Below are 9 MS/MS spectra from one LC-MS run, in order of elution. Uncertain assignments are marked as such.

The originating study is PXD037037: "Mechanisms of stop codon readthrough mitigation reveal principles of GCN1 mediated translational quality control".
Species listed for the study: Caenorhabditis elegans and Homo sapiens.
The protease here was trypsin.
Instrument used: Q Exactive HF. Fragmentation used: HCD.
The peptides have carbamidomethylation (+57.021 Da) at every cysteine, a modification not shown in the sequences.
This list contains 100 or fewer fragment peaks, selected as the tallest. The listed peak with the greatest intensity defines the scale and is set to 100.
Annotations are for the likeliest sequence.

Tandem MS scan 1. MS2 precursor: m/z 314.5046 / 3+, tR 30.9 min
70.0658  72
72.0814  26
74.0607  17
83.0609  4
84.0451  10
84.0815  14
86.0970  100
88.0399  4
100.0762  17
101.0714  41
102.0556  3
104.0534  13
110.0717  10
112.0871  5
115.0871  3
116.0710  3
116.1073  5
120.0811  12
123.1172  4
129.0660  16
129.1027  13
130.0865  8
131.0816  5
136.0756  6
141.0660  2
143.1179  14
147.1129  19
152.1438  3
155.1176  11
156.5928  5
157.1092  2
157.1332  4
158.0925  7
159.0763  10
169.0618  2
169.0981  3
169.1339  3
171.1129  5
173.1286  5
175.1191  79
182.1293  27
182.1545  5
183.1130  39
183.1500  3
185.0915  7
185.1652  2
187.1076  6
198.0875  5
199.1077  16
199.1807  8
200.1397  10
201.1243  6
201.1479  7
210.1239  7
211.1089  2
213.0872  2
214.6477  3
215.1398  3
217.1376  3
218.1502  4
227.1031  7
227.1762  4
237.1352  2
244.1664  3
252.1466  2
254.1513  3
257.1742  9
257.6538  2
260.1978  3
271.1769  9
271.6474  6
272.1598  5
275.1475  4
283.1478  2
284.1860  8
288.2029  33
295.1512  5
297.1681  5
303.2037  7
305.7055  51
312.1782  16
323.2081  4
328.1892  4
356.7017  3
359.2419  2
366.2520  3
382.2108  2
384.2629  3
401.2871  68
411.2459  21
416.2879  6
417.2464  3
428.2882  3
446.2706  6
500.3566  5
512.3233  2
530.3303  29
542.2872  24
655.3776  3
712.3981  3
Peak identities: Imm-V (72.0814), Imm-T (74.0607), Imm-L/I (86.0970), a2+ (101.0714), Imm-M (104.0534), Imm-H (110.0717), Imm-R-NH3 (112.0871), b2+ (129.0660), y2++ (156.5928), y1-H2O+ (157.1092), y1-NH3+ (158.0925), y1+ (175.1191), internal TGL-H2O (254.1513), y4++ (271.6474), internal TGL (272.1598), y2-NH3+ (295.1512), y2+ (312.1782), y5++ (328.1892), y6++ (356.7017), b5-H2O+ (382.2108), y3+ (411.2459), y4+ (542.2872), y5+ (655.3776), y6+ (712.3981)
Best match: GATGLMVHR (confidence 99%)
Modified residues: none
Taxon: Caenorhabditis elegans

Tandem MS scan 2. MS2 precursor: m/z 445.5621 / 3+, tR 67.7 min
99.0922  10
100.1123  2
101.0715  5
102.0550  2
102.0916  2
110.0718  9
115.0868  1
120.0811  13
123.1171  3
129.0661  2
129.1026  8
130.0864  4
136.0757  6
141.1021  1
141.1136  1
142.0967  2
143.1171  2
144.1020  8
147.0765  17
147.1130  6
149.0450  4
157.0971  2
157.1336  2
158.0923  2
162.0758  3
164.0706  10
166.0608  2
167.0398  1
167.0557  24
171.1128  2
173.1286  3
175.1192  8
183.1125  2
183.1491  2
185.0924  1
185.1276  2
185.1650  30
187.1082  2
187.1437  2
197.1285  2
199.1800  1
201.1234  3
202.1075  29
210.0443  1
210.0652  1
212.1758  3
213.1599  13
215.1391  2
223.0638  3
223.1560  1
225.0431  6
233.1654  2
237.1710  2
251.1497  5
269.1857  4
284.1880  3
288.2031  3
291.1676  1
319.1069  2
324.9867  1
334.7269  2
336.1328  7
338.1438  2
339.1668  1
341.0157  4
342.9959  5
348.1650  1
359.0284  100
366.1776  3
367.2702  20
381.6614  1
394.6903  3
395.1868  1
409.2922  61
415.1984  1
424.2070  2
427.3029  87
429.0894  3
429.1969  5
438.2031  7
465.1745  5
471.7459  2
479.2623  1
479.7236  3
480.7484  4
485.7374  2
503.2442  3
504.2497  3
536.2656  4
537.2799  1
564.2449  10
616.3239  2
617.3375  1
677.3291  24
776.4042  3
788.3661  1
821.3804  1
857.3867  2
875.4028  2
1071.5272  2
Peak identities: Imm-H (110.0718), y2-H2O+ (129.0661), y2+ (147.0765), a2+ (223.1560), b2+ (251.1497), b3-H2O+ (348.1650), b3+ (366.1776), b7++ (394.6903), b8-H2O++ (429.1969), b8++ (438.2031), b4+ (479.2623), b9-H2O++ (485.7374), b10-H2O++ (536.2656), b5+ (616.3239), b7+ (788.3661), b8-H2O+ (857.3867), b8+ (875.4028), b10-H2O+ (1071.5272)
Best match: LHDLHGDSITVGA (confidence 85%) / anything else (confidence 15%)
Modified residues: none
Taxon: Caenorhabditis elegans

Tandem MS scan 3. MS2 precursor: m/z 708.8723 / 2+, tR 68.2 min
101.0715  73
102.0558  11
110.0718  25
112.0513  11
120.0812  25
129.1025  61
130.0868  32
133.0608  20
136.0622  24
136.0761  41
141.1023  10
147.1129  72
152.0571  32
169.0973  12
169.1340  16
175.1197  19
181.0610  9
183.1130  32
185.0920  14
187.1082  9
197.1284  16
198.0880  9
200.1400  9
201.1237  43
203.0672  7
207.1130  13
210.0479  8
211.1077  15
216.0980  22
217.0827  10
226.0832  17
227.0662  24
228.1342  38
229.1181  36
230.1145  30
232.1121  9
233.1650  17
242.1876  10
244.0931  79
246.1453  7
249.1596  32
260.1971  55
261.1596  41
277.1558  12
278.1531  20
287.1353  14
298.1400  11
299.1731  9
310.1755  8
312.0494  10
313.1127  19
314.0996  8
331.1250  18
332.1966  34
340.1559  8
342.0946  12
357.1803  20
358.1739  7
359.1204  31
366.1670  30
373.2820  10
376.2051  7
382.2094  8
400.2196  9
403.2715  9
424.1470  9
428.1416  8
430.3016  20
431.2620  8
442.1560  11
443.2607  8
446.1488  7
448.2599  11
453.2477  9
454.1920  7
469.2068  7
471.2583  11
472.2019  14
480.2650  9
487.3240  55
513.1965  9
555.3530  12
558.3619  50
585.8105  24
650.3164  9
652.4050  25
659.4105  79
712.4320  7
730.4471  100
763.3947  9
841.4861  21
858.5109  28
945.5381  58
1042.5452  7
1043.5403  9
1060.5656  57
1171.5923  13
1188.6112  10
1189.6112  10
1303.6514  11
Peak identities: Imm-Q (101.0715), y1-H2O+ (129.1025), y1-NH3+ (130.0868), y1+ (147.1129), a2+ (200.1400), b2-NH3+ (211.1077), b2+ (228.1342), internal TAG (230.1145), y2-H2O+ (242.1876), y2+ (260.1971), internal SQA (287.1353), internal AGGI (299.1731), internal DSQ-H2O (313.1127), internal DSQ (331.1250), b3+ (357.1803), internal NQ[+0.9840]D (359.1204), y3+ (373.2820), y4+ (430.3016), b4-H2O+ (454.1920), b4+ (472.2019), y5+ (487.3240), y6+ (558.3619), y7+ (659.4105), y8-H2O+ (712.4320), y8+ (730.4471), y9-NH3+ (841.4861), y9+ (858.5109), y10+ (945.5381), y11-H2O+ (1042.5452), y11-NH3+ (1043.5403), y11+ (1060.5656), y12-H2O+ (1171.5923), y12+ (1189.6112), y13+ (1303.6514)
Best match: LNQ[+0.9840]DSQATAGGILK (confidence 80%) / LN[+0.9840]QDSQATAGGILK (confidence 15%)

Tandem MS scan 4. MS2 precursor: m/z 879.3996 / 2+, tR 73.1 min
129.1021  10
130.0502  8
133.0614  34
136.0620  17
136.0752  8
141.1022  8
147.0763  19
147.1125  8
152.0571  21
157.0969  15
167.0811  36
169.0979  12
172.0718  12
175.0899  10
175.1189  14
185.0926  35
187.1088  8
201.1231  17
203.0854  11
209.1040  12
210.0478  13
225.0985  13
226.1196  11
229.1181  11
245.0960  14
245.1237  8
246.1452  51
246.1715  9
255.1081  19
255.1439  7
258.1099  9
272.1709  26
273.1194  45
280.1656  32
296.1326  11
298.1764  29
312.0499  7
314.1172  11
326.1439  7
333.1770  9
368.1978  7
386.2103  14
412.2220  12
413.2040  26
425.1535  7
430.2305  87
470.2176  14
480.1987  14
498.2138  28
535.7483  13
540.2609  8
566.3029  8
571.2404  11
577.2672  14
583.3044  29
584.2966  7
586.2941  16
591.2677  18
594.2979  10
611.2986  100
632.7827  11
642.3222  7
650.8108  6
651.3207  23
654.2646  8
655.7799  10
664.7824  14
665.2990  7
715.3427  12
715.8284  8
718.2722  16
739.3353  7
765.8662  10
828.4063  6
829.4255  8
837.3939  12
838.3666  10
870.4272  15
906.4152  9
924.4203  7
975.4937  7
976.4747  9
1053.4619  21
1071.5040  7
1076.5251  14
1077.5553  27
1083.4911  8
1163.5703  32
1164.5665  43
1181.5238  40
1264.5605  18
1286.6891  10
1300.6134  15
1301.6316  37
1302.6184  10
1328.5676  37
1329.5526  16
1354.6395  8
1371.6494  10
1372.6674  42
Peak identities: y1+ (133.0614), a2+ (175.0899), b2+ (203.0854), y2-NH3+ (229.1181), y2+ (246.1452), internal PSL-H2O (280.1656), internal PSL (298.1764), y3+ (333.1770), y4-H2O+ (412.2220), y4-NH3+ (413.2040), y4+ (430.2305), a5+ (470.2176), b5-H2O+ (480.1987), b5+ (498.2138), internal PESEQ (571.2404), y5+ (577.2672), a6+ (583.3044), b11++ (591.2677), b6+ (611.2986), b12-H2O++ (655.7799), b12++ (664.7824), internal PESEQM[+15.9949] (718.2722), b8+ (837.3939), b9-H2O+ (906.4152), b9+ (924.4203), b10+ (1053.4619), y10-CH4SO+ (1083.4911), b11+ (1181.5238), b12-CH4SO+ (1264.5605), b12+ (1328.5676)
Best match: MAASHLPESEQM[+15.9949]PSLN (confidence 99%)
Modified residues: oxidation on M12
Taxon: Caenorhabditis elegans

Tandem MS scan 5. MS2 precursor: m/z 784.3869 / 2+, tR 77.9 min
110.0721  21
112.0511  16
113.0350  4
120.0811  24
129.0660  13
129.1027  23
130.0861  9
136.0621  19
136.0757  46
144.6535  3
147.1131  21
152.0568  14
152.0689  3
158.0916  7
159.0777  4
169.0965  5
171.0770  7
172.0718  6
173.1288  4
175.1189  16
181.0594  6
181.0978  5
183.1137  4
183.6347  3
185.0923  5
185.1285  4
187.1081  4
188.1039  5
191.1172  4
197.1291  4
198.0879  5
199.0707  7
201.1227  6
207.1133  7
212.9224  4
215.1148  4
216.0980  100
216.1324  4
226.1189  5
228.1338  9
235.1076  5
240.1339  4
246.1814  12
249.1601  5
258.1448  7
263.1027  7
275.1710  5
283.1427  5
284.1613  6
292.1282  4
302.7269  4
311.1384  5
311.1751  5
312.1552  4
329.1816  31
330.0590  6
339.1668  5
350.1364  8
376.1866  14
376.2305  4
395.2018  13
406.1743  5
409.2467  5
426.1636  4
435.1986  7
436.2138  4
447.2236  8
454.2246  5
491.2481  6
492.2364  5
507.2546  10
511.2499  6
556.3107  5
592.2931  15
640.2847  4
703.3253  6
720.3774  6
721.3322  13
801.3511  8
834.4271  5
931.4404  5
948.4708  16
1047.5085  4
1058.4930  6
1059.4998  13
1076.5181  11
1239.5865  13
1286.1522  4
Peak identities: y1-H2O+ (129.1027), y1-NH3+ (130.0861), Imm-Y (136.0757), y1+ (147.1131), a2+ (188.1039), b2-H2O+ (198.0879), b2-NH3+ (199.0707), b2+ (216.0980), internal NL (228.1338), y2-NH3+ (258.1448), y2+ (275.1710), internal YQ (292.1282), b3-H2O+ (311.1751), b3-NH3+ (312.1552), b3+ (329.1816), internal YQN (406.1743), y4+ (491.2481), b4+ (492.2364), y5+ (592.2931), y6-H2O+ (703.3253), y6+ (721.3322), y7+ (834.4271), y8-NH3+ (931.4404), y8+ (948.4708), y9-H2O+ (1058.4930), b9-H2O+ (1059.4998), y9+ (1076.5181), y10+ (1239.5865)
Best match: TNLYQNLETN[+0.9840]TQK (confidence 90%)
Modified residues: deamidation on N10
Taxon: Caenorhabditis elegans

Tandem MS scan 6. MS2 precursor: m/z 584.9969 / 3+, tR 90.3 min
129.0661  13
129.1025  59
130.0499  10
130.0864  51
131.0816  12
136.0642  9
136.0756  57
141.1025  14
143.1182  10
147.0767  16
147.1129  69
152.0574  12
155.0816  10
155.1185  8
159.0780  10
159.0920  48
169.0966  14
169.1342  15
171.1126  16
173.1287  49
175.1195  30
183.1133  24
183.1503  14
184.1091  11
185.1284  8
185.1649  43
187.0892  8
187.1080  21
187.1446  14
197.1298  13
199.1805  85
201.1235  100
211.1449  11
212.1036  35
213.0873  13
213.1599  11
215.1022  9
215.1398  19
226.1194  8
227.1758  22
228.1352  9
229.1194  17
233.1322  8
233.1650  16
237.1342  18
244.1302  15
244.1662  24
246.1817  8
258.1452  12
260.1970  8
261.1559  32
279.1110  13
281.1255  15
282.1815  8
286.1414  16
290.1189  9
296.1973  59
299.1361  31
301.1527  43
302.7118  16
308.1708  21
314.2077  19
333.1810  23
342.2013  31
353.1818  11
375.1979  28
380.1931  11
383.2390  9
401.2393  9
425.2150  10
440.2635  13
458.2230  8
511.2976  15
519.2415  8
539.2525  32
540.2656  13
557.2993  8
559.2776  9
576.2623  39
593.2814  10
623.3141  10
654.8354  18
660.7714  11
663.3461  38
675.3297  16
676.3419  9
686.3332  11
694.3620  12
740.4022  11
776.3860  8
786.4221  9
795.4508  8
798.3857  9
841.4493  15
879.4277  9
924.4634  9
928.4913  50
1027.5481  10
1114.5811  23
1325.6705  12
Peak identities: y1-H2O+ (129.1025), y1-NH3+ (130.0864), y1+ (147.1129), a2+ (173.1287), b2-H2O+ (183.1133), b2+ (201.1235), y2+ (246.1817), internal PNS-H2O (281.1255), b3-H2O+ (296.1973), internal PNS (299.1361), internal NSV (301.1527), b3+ (314.2077), y3+ (383.2390), y4+ (440.2635), y5+ (511.2976), y13-NH3++ (654.8354), y13++ (663.3461), y7+ (740.4022), y8+ (841.4493), y9+ (928.4913), y10+ (1027.5481), y11+ (1114.5811), y13+ (1325.6705)
Best match: ISLIPNSVSTTQAGHVK as its M+1 isotope (confidence 99%)
Modified residues: none
Taxon: Caenorhabditis elegans

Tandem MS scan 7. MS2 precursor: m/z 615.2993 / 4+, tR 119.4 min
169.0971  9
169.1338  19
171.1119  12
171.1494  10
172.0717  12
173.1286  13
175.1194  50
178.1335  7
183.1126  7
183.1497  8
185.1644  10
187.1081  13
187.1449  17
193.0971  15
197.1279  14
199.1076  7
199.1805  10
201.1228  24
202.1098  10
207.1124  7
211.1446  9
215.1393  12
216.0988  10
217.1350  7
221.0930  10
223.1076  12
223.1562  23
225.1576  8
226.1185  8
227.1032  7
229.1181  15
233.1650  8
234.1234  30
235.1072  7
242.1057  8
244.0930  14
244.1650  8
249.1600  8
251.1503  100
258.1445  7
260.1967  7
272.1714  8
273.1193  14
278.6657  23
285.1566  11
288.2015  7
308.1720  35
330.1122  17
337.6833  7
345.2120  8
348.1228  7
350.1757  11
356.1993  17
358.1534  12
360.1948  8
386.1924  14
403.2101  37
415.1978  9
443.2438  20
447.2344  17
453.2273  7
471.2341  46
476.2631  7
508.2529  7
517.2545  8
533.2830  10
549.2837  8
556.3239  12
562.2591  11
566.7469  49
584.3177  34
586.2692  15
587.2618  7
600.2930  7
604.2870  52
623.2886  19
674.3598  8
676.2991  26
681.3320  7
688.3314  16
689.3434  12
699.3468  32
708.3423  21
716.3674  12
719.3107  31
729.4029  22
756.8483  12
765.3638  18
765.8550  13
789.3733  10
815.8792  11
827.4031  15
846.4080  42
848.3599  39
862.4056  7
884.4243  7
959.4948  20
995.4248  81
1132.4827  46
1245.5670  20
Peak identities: internal GI (171.1119), internal NG (172.0717), y1+ (175.1194), internal GY-CO (193.0971), internal ID-CO (201.1228), y3++ (202.1098), internal TN (216.0988), internal GY (221.0930), a2+ (223.1562), internal ID (229.1181), internal DQ (244.0930), b2+ (251.1503), internal TNG (273.1193), internal NGI (285.1566), b3+ (308.1720), b6++ (350.1757), internal HGY (358.1534), y3+ (403.2101), b4-H2O+ (453.2273), b4+ (471.2341), y4+ (517.2545), a5+ (556.3239), y9++ (566.7469), b5+ (584.3177), y5-H2O+ (586.2692), y5-NH3+ (587.2618), y5+ (604.2870), y10++ (623.2886), b6-H2O+ (681.3320), b6+ (699.3468), y12++ (708.3423), y6+ (719.3107), y13-NH3++ (756.8483), y13++ (765.3638), y14++ (815.8792), b7+ (827.4031), y7+ (848.3599), y8+ (995.4248), y9+ (1132.4827), y10+ (1245.5670)
Best match: LHGYIDQTNGILHFEDSNPMR as its M+1 isotope (confidence 98%)
Modified residues: none
Taxon: Caenorhabditis elegans

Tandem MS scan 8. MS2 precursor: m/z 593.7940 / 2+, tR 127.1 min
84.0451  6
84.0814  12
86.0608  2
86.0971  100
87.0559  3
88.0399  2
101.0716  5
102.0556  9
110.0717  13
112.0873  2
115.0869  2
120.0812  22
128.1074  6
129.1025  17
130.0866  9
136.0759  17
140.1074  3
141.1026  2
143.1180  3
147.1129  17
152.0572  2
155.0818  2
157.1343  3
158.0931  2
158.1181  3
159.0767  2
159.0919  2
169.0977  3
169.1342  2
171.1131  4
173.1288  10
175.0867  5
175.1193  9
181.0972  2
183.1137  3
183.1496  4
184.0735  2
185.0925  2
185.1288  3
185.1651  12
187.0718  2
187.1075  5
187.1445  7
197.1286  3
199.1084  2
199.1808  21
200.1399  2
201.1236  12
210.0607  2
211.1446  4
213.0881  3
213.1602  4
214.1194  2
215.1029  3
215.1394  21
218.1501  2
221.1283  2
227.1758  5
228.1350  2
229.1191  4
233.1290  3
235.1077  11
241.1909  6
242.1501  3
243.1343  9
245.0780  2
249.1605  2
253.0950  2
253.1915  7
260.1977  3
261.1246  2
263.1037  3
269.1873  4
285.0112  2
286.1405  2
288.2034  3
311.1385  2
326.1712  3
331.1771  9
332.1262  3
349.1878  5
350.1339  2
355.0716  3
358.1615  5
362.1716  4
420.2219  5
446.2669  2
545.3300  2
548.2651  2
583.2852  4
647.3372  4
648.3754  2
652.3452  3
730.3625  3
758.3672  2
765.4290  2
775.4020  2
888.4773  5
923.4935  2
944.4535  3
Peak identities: Imm-E-H2O (84.0451), Imm-K-NH3 (84.0814), Imm-L/I (86.0971), Imm-D (88.0399), Imm-E (102.0556), Imm-F (120.0812), y1-H2O+ (129.1025), y1-NH3+ (130.0866), Imm-Y (136.0759), y1+ (147.1129), Imm-W (159.0919), a2+ (215.1394), b2+ (243.1343), y2-H2O+ (331.1771), y2+ (349.1878), b3+ (358.1615), internal DVF (362.1716), y3+ (420.2219), y4+ (583.2852), y5+ (730.3625), y7+ (944.4535)
Best match: LEDVFYAW[+15.9949]K (confidence 75%) / anything else (confidence 25%)

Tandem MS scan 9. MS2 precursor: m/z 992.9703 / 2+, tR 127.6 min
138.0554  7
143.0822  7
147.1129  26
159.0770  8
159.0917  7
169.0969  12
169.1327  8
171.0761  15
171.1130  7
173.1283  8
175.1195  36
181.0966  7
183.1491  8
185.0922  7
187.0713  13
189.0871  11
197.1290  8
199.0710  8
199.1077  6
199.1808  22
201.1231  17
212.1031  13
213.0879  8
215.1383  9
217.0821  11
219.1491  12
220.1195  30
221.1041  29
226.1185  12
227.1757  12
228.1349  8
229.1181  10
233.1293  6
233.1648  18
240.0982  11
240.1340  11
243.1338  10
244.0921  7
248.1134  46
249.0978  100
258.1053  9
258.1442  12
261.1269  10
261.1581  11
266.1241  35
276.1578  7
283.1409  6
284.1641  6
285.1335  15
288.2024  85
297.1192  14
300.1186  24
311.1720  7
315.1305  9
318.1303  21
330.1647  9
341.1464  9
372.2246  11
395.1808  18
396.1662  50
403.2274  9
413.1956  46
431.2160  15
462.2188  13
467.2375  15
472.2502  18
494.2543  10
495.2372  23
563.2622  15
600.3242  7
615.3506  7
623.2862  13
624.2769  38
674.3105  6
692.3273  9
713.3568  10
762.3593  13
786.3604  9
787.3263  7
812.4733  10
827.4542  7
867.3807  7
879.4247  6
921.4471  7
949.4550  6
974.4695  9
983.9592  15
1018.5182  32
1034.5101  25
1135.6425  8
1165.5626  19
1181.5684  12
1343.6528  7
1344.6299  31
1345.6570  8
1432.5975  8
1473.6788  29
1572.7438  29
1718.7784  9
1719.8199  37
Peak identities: y1+ (175.1195), internal P[+15.9949]A (185.0922), internal VE-CO (201.1231), internal VE (229.1181), b2-H2O+ (248.1134), b2-NH3+ (249.0978), b2+ (266.1241), internal HF (285.1335), y2+ (288.2024), b3-H2O+ (395.1808), b3-NH3+ (396.1662), y3+ (403.2274), b3+ (413.1956), b4-H2O+ (494.2543), b4-NH3+ (495.2372), b5-H2O+ (623.2862), b5-NH3+ (624.2769), y5+ (713.3568), b6-H2O+ (786.3604), b6-NH3+ (787.3263), y7+ (921.4471), precursor-H2O++ (983.9592), y8+ (1034.5101), y9+ (1181.5684), y10+ (1344.6299), y11+ (1473.6788), y12+ (1572.7438), y13+ (1719.8199)
Best match: QHFVEYFP[+15.9949]AHFYDLR (confidence 70%) / anything else (confidence 30%)